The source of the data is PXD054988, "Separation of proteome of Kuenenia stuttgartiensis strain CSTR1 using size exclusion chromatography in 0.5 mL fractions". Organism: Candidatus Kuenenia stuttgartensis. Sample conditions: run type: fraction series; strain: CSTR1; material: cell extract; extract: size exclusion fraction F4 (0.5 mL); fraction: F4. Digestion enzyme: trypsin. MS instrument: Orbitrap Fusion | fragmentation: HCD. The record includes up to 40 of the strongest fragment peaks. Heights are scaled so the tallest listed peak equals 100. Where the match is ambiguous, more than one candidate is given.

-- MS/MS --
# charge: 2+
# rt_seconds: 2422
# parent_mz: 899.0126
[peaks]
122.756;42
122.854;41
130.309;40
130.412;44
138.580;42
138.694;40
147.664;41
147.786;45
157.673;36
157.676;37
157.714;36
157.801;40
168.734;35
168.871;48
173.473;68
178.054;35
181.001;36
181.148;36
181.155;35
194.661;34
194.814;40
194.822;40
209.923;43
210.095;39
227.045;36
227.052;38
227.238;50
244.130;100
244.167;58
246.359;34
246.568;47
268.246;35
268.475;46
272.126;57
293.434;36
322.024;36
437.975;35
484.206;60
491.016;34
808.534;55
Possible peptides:
- (+57.02)-DVETFLNLPLLGAIPK, 0.30
Neutral mass: 1796.011 Da
Peak assignments:
a2+ 244.130
b4-H2O+ 484.206
y2+ 244.167
b2+ 272.126
y8+ 808.534